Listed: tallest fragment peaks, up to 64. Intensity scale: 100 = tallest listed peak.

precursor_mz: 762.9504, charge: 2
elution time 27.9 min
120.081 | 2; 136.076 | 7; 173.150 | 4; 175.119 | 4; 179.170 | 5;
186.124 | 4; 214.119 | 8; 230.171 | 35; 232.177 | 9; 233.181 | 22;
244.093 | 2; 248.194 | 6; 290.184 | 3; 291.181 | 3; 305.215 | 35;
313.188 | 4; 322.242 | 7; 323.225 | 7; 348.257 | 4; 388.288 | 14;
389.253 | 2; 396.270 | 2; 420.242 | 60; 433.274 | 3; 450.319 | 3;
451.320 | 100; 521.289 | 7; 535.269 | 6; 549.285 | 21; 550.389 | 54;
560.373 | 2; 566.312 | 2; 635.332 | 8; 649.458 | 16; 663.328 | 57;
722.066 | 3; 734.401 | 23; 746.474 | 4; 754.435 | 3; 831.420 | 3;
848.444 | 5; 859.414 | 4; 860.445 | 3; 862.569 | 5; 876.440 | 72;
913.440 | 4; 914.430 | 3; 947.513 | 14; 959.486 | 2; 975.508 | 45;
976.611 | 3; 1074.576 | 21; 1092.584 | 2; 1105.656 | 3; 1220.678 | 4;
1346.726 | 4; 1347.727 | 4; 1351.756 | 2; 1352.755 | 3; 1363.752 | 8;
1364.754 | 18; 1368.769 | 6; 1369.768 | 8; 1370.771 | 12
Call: [TMTpro]-DENVNVVK[TMTpro] (very high, 99%)
Calculated mass: 1523.8805 Da | Error: +3.8 ppm | Cleavages seen: 6 of 7 | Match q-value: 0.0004 | Protein match: Symplekin scaffold protein (Sympk, A0A0G2K1E5) | Taxon: Rattus norvegicus | Observed mass: 1523.886 Da | Stretches of unproven order: V4-N5
Ion assignments:
186.124  internal NV-CO
214.119  internal NV
244.093  internal EN
305.215  intact tag
313.188  internal VNV
420.242  b1
451.320  y1
521.289  a2
549.285  b2
550.389  y2
635.332  a3
649.458  y3
663.328  b3
746.474  y4-NH3
754.435  p-NH3++
848.444  a5
859.414  b5-NH3
862.569  y5
876.440  b5
947.513  a6
975.508  b6
976.611  y6
1074.576  b7
1105.656  y7

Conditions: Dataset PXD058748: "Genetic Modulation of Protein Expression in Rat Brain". The sample analysed here came from Rattus norvegicus. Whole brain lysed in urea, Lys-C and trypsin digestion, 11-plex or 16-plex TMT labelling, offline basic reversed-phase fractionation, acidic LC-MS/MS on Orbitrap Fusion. Experimental condition: material: whole brain. For digestion, trypsin was used. MS/MS on Orbitrap Fusion, fragmentation by HCD.